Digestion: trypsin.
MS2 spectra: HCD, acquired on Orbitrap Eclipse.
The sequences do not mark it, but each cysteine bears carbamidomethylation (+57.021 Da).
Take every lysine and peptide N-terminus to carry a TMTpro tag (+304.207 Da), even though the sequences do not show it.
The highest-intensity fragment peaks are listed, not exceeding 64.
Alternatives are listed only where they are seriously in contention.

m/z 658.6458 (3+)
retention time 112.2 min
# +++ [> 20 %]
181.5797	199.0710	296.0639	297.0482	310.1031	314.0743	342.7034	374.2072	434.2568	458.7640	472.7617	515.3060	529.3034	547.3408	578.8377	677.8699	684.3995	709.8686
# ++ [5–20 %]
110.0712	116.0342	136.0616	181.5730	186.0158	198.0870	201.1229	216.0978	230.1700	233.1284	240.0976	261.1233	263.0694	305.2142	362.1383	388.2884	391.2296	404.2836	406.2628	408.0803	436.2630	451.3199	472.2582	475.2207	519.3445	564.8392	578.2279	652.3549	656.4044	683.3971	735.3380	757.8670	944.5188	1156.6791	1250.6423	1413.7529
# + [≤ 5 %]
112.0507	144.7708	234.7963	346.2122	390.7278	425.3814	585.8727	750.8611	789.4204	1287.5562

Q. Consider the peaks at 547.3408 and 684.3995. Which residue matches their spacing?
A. Here the gap is 137.0587, a match for histidine (H) with its residue mass of 137.0589.

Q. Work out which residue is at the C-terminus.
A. S, serine.

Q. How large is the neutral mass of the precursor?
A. Neutral mass: 1972.916 Da; formula: (m/z − 1.00728) × 3.

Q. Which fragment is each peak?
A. 186.0158 = y1 +S(ph); 314.0743 = y2 +Q; 434.2568 = b1 +E; 547.3408 = b2 +I; 684.3995 = b3 +H; 342.7034 = b3++; 391.2296 = b4++ +P; 944.5188 = b5 +Y; 472.7617 = b5++; 529.3034 = b6++ +L; 578.8377 = b7++ +V; 652.3549 = b8++ +M(ox); 709.8686 = b9++ +D; 216.0978 = y2-H3PO4; 296.0639 = y2-H2O; 297.0482 = y2-NH3; 406.2628 = a1; 519.3445 = a2; 656.4044 = a3; 233.1284 = int PY-CO; 261.1233 = int PY; 263.0694 = int M(ox)D; 362.1383 = int VM(ox)D; 374.2072 = int PYL; 475.2207 = int LVM(ox)D; 735.3380 = int PYLVM(ox)D; 110.0712 = immonium H; 305.2142 = cleaved tag

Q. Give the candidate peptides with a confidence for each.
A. EIHPYLVM(ox)DLEQS(ph), probability 99%

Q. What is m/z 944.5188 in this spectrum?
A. mz=944.5188; ion=b5; description=the first 5 residues (EIHPY), charge 1+